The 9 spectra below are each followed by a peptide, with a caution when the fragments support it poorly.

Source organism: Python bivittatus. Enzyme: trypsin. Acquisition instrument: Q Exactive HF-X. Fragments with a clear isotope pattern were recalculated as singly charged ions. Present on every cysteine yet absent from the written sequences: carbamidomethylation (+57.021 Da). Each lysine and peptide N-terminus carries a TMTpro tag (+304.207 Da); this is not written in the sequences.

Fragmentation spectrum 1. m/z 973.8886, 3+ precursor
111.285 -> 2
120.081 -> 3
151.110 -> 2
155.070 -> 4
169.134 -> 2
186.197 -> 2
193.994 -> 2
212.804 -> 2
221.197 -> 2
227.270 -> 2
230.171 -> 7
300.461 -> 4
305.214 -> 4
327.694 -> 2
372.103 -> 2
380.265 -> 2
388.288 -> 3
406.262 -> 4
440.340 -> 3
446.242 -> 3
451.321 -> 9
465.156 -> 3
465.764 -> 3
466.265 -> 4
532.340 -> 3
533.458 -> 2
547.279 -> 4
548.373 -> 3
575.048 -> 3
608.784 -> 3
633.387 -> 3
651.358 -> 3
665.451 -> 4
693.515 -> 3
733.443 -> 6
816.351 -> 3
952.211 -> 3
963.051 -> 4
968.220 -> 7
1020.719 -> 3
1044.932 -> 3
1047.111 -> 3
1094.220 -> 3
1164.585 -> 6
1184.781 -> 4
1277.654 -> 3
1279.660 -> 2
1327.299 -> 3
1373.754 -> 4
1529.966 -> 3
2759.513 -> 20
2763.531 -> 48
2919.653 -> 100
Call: NLTEEMAALDETISKLTK, 0.90
Formula: C109[13C]21H222N24[15N]6O41S
Calculated monoisotopic mass: 2918.6456 Da
Explained intensity: 40%
Protein's organism: Python bivittatus
Annotated peaks:
y1+ 451.321
y3+ 665.451
y5+ 1184.781
b2+ 532.340
b3+ 633.387
b8+ 1164.585
p+ 2919.653
intact tag 305.214

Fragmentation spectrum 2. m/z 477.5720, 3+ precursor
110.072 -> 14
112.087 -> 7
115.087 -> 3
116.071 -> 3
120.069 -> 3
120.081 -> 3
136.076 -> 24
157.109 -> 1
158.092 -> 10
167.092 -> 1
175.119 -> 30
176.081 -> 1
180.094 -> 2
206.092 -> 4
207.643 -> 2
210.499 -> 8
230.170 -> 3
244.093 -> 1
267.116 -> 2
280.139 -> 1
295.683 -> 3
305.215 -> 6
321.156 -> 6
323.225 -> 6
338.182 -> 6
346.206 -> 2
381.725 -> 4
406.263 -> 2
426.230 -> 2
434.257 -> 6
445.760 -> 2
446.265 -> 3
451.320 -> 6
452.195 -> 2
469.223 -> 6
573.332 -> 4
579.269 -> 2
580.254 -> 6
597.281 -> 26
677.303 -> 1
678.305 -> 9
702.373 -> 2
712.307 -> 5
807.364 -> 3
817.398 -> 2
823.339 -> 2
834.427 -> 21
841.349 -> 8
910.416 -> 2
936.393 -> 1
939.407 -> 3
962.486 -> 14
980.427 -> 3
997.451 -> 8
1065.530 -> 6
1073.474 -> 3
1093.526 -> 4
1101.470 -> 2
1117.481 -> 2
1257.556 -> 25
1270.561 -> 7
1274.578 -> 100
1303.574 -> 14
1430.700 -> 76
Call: EREDQMYR, 0.99
Formula: C53[13C]7H96N16[15N]2O20S
Calculated monoisotopic mass: 1429.6945 Da
Explained intensity: 55%
Protein's organism: Python bivittatus
Annotated peaks:
y1+ 175.119
y2+ 338.182
y3+ 469.223
y4+ 597.281
y5+ 712.307
y6+ 841.349
y7+ 997.451
b1+ 434.257
b2++ 295.683
b4+ 834.427
b5+ 962.486
b6+ 1093.526
y1-H2O+ 157.109
y1-NH3+ 158.092
y2-NH3+ 321.156
y3-NH3+ 452.195
y4-H2O+ 579.269
y4-NH3+ 580.254
y6-H2O+ 823.339
y7-NH3+ 980.427
b2-NH3+ 573.332
b3-NH3+ 702.373
b4-NH3+ 817.398
a1+ 406.263
a6+ 1065.530
p+ 1430.700
imm(R-NH3) 112.087
imm(Y) 136.076
intact tag 305.215

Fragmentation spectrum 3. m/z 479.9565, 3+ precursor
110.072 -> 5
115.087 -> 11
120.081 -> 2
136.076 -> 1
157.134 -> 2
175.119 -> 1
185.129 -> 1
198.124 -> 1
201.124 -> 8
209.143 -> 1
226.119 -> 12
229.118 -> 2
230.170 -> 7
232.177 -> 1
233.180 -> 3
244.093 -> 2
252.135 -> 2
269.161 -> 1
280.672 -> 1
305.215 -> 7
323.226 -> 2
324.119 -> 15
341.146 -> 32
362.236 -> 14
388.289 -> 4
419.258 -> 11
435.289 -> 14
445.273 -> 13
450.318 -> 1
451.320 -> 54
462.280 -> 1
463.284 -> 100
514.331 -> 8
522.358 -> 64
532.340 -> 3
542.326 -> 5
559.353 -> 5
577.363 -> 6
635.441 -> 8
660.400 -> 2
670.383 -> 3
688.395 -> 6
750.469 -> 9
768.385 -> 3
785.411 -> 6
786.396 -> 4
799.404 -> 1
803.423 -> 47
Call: GTPQDLAK, 0.99
Formula: C51[13C]14H110N12[15N]4O19
Calculated monoisotopic mass: 1436.8484 Da
Explained intensity: 82%
Protein's organism: Python bivittatus
Annotated peaks:
y1+ 451.320
y2+ 522.358
y3+ 635.441
y4+ 750.469
b1+ 362.236
b2+ 463.284
b4+ 688.395
b5+ 803.423
b2-H2O+ 445.273
b3-H2O+ 542.326
b4-H2O+ 670.383
b5-H2O+ 785.411
b5-NH3+ 786.396
a2+ 435.289
a3+ 532.340
a4+ 660.400
internal LA-CO 157.134
internal LA 185.129
internal PQ-CO 198.124
internal DL-CO 201.124
internal PQ 226.119
internal DL 229.118
internal QD 244.093
internal PQD 341.146
intact tag 305.215

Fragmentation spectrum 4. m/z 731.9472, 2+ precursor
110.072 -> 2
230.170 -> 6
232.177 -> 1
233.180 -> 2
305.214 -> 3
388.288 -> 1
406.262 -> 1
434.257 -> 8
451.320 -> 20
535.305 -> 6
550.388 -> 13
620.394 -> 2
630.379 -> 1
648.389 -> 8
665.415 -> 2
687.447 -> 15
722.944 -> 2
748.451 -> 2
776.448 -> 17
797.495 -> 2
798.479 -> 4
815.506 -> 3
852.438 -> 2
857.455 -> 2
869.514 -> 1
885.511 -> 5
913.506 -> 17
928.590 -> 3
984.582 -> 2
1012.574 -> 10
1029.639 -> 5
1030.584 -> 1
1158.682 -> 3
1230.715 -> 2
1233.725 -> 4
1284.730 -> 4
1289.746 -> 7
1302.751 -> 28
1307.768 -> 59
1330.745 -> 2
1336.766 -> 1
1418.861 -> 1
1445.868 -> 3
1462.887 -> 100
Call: ETLQHVK, 0.99
Formula: C53[13C]14H113N13[15N]4O18
Calculated monoisotopic mass: 1461.8801 Da
Explained intensity: 65%
Protein's organism: Python bivittatus
Annotated peaks:
y1+ 451.320
y2+ 550.388
y3+ 687.447
y4+ 815.506
y5+ 928.590
y6+ 1029.639
b1+ 434.257
b2+ 535.305
b3+ 648.389
b4+ 776.448
b5+ 913.506
b6+ 1012.574
y4-H2O+ 797.495
y4-NH3+ 798.479
b3-H2O+ 630.379
a1+ 406.262
a3+ 620.394
a4+ 748.451
a5+ 885.511
a6+ 984.582
p-H2O++ 722.944
p+ 1462.887
imm(H) 110.072
intact tag 305.214

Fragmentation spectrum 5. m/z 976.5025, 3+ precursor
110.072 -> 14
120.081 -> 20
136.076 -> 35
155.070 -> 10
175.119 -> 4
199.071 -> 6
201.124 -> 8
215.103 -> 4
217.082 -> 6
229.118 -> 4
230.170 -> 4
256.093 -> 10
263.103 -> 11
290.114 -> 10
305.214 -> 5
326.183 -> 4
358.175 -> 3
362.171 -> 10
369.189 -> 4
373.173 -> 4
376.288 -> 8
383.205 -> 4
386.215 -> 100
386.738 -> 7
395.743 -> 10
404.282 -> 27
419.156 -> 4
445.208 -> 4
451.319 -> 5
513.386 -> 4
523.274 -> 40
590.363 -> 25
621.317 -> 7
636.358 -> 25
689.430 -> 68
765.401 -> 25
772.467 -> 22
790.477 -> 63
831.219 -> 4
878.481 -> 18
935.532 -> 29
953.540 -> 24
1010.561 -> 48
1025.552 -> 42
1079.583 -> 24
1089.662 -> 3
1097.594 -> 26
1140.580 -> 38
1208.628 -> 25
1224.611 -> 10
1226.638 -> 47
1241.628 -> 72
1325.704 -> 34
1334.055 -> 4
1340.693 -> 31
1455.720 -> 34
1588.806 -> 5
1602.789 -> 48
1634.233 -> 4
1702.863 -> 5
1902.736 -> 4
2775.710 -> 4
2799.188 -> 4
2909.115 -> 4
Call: VWVTYGSEVFDVTDFLELHPGGR, 0.99
Formula: C130[13C]7H200N30[15N]2O39
Calculated monoisotopic mass: 2926.4826 Da
Explained intensity: 90%
Protein's organism: Python bivittatus
Annotated peaks:
y1+ 175.119
y4+ 386.215
y5+ 523.274
y6+ 636.358
y7+ 765.401
y7++ 383.205
y8+ 878.481
y9+ 1025.552
y10+ 1140.580
y11+ 1241.628
y11++ 621.317
y12+ 1340.693
y13+ 1455.720
y14+ 1602.789
b1+ 404.282
b2+ 590.363
b3+ 689.430
b4+ 790.477
b5+ 953.540
b6+ 1010.561
b7+ 1097.594
b8+ 1226.638
b9+ 1325.704
y4-NH3+ 369.189
y11-NH3+ 1224.611
b4-H2O+ 772.467
b5-H2O+ 935.532
b7-H2O+ 1079.583
b8-H2O+ 1208.628
a1+ 376.288
internal SE-H2O 199.071
internal VT 201.124
internal DV 215.103
internal SE 217.082
internal EV 229.118
internal FD 263.103
internal VFD 362.171
internal GSEV 373.173
imm(H) 110.072
imm(F) 120.081
imm(Y) 136.076
intact tag 305.214

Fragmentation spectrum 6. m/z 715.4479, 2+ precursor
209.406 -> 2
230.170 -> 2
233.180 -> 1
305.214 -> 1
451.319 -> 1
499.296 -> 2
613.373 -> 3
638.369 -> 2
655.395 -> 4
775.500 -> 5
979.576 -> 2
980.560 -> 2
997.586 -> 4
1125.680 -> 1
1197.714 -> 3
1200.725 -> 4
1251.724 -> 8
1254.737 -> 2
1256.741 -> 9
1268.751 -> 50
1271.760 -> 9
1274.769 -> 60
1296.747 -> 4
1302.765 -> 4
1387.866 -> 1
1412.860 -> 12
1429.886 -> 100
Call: GHRPLNK, 0.90
Formula: C51[13C]14H110N16[15N]4O15
Calculated monoisotopic mass: 1428.8811 Da
Explained intensity: 39%
Protein's organism: Python bivittatus
Annotated peaks:
y1+ 451.319
y4+ 775.500
b2+ 499.296
b3+ 655.395
b6+ 979.576
b3-NH3+ 638.369
p+ 1429.886
intact tag 305.214

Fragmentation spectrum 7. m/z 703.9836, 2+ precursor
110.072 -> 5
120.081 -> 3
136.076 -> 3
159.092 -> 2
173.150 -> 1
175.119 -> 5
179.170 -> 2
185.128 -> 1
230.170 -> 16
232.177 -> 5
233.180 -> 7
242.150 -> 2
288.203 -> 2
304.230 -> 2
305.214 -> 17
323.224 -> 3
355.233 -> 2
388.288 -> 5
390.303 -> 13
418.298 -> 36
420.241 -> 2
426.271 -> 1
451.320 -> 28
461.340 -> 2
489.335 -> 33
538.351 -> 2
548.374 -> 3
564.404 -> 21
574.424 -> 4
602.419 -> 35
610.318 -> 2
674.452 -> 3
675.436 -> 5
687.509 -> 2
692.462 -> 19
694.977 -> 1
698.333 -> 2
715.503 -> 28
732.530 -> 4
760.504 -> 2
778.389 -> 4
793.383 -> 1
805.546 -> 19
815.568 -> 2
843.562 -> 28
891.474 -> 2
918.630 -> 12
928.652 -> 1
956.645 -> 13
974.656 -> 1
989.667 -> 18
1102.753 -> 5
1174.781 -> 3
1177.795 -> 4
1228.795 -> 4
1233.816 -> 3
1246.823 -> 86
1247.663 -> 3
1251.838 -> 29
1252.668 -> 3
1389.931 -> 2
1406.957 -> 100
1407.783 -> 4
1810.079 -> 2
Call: LALLQLK, 0.35; or IAILQLK, 0.30; or IALIQLK, 0.30
Annotated peaks for the first candidate:
y1+ 451.320
y2+ 564.404
y3+ 692.462
y4+ 805.546
y5+ 918.630
y6+ 989.667
b1+ 418.298
b2+ 489.335
b3+ 602.419
b4+ 715.503
b5+ 843.562
b6+ 956.645
y3-H2O+ 674.452
y3-NH3+ 675.436
a1+ 390.303
a2+ 461.340
a3+ 574.424
a4+ 687.509
a5+ 815.568
a6+ 928.652
p-H2O++ 694.977
p+ 1406.957
internal AL 185.128
internal LQ 242.150
internal LLQ 355.233
internal ALLQ 426.271
intact tag 305.214

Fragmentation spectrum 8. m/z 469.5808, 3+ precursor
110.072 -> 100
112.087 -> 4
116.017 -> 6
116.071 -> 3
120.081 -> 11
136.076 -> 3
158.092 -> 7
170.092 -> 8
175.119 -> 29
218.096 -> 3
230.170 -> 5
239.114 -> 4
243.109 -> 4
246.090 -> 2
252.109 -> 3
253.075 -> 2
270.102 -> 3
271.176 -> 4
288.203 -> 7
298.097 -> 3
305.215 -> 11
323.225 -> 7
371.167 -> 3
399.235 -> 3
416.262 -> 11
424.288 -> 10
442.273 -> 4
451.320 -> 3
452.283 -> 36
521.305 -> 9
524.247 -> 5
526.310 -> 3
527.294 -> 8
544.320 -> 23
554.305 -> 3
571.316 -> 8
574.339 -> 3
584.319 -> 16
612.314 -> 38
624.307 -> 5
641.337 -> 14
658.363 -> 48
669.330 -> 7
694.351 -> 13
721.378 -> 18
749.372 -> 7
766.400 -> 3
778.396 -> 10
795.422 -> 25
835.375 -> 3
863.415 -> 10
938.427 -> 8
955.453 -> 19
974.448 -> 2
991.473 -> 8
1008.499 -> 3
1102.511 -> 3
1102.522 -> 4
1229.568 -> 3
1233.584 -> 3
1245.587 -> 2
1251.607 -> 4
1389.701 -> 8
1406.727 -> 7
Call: FCHNQQLR, 0.99
Formula: C54[13C]7H96N18[15N]2O16S
Calculated monoisotopic mass: 1405.7209 Da
Explained intensity: 79%
Protein's organism: Python bivittatus
Annotated peaks:
y1+ 175.119
y2+ 288.203
y3+ 416.262
y4+ 544.320
y5+ 658.363
y6+ 795.422
y7+ 955.453
b1+ 452.283
b2+ 612.314
b3+ 749.372
b4+ 863.415
b5+ 991.473
y1-NH3+ 158.092
y2-NH3+ 271.176
y3-NH3+ 399.235
y4-H2O+ 526.310
y4-NH3+ 527.294
y5-NH3+ 641.337
y6-NH3+ 778.396
y7-NH3+ 938.427
b5-NH3+ 974.448
b6-NH3+ 1102.511
a1+ 424.288
a2+ 584.319
a3+ 721.378
p+ 1406.727
internal NQ 243.109
internal HN 252.109
internal CH-CO 270.102
internal CH 298.097
internal NQQ 371.167
imm(H) 110.072
imm(R-NH3) 112.087
imm(F) 120.081
intact tag 305.215

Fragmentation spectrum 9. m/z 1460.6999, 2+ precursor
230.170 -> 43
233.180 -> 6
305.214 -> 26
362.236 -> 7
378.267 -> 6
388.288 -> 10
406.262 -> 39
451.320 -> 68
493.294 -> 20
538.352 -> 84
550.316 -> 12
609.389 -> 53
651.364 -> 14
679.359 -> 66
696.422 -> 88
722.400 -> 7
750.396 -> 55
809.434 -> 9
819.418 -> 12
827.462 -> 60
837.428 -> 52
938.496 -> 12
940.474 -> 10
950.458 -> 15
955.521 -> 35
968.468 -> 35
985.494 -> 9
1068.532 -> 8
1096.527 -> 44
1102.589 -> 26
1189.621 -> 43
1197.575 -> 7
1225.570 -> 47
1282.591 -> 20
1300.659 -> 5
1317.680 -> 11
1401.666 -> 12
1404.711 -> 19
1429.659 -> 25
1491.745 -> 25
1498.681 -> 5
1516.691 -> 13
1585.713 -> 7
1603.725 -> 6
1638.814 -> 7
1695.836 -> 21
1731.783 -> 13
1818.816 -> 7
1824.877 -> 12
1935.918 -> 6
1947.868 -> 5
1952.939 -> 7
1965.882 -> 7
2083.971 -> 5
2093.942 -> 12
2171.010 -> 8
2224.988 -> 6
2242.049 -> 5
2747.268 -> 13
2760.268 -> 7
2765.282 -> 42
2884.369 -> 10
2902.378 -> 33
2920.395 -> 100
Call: TSGEASMQEGFSSQSFQMSASK, 0.99
Formula: C110[13C]14H196N28[15N]4O44S2
Calculated monoisotopic mass: 2919.3876 Da
Explained intensity: 88%
Protein's organism: Python bivittatus
Annotated peaks:
y1+ 451.320
y2+ 538.352
y3+ 609.389
y4+ 696.422
y5+ 827.462
y6+ 955.521
y7+ 1102.589
y8+ 1189.621
y9+ 1317.680
y10+ 1404.711
y11+ 1491.745
y12+ 1638.814
y13+ 1695.836
y14+ 1824.877
y15+ 1952.939
y16+ 2083.971
y17+ 2171.010
y18+ 2242.049
b1+ 406.262
b2+ 493.294
b3+ 550.316
b4+ 679.359
b5+ 750.396
b6+ 837.428
b7+ 968.468
b8+ 1096.527
b9+ 1225.570
b10+ 1282.591
b11+ 1429.659
b12+ 1516.691
b13+ 1603.725
b14+ 1731.783
b15+ 1818.816
b16+ 1965.882
b17+ 2093.942
b18+ 2224.988
y6-NH3+ 938.496
y9-NH3+ 1300.659
y15-NH3+ 1935.918
b6-H2O+ 819.418
b7-H2O+ 950.458
b12-H2O+ 1498.681
b13-H2O+ 1585.713
b16-H2O+ 1947.868
a1+ 378.267
a4+ 651.364
a5+ 722.400
a6+ 809.434
a7+ 940.474
a8+ 1068.532
a9+ 1197.575
a11+ 1401.666
p+ 2920.395
intact tag 305.214